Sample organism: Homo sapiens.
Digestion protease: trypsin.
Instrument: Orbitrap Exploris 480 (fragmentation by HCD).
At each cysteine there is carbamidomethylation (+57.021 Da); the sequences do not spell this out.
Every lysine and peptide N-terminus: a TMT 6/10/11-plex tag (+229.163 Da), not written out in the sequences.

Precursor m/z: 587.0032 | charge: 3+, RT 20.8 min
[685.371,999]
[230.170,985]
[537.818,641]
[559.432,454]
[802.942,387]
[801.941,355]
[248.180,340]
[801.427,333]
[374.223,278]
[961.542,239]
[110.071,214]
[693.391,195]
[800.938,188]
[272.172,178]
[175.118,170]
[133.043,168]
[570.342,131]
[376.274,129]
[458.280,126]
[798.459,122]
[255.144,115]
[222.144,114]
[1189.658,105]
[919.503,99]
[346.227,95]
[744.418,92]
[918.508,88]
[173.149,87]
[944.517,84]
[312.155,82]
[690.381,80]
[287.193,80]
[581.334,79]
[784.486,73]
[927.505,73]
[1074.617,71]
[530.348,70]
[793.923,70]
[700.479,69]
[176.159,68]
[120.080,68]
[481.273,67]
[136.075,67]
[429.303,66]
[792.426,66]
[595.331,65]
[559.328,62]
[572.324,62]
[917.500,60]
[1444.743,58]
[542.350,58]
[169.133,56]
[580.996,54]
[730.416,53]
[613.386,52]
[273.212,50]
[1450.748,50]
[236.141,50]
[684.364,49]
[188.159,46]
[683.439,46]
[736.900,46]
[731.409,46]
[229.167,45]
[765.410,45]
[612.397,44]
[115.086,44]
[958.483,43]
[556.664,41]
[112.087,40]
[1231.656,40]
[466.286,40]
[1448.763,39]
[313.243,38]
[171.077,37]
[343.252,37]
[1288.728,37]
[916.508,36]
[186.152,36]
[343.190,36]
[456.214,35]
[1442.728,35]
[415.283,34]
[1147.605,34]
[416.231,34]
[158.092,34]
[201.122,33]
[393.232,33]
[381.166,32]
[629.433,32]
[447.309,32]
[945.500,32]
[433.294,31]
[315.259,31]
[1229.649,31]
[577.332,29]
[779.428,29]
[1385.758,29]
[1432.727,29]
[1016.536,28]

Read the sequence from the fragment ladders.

Neutral mass 1757.988 Da (precursor m/z 587.0032, 3+).

y series, read from the C-terminus, beginning at water plus a proton (19.018):
y1 175.118: +156.100 = R
y2 272.172: +97.054 = P
y3 629.433: +357.261 = K(+229.16)
y4 700.479: +71.046 = A
y6 961.542: +261.063 = a gap (could be C(+57.02) + T, or M(+15.99) + N, in either order)
y7 1074.617: +113.075 = L/I
y8 1189.658: +115.041 = D
y9 1288.728: +99.070 = V
Intact peptide (MH+) less the final y ion: 470.27 = a gap that this step does not resolve

Stepping through the b ions from the N-terminus, beginning from a proton (1.007):
b1 287.193: +286.186 = G with the terminal +229.16
b2 374.223: +87.030 = S
b4 570.342: +196.119 = a gap (could be P + V, in either order)
b5 685.371: +115.029 = D
b6 798.459: +113.088 = L/I
b7 958.483: +160.024 = C(+57.02)

Between the cleavages of b 374.223 and y 1288.728, by the precursor mass: 97.05 = P
Between the cleavages of b 958.483 and y 700.479, by the precursor mass: 101.04 = T

Spectrum assigned to GSPVDICTAKPR (calc. 1757.986 Da). The ladders do not distinguish L from I.

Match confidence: 99%
Ions assigned: 112.087 is imm. R-NH3; 133.043 is imm. C(cam); 158.092 is y1-NH3; 175.118 is y1; 230.170 is whole tag; 255.144 is y2-NH3; 272.172 is y2; 287.193 is b1; 312.155 is internal PVD; 346.227 is a2; 374.223 is b2; 481.273 is y6++; 530.348 is internal TAK; 537.818 is y7++; 542.350 is a4; 570.342 is b4; 580.996 is precursor-H2O+++; 581.334 is precursor-NH3+++; 595.331 is y8++; 612.397 is y3-NH3; 629.433 is y3; 683.439 is y4-NH3; 685.371 is b5; 690.381 is internal CTAK; 693.391 is y10++; 700.479 is y4; 736.900 is y11++; 744.418 is b10++; 784.486 is y5-NH3; 798.459 is b6; 944.517 is y6-NH3; 958.483 is b7; 961.542 is y6; 1074.617 is y7; 1189.658 is y8; 1288.728 is y9; 1385.758 is y10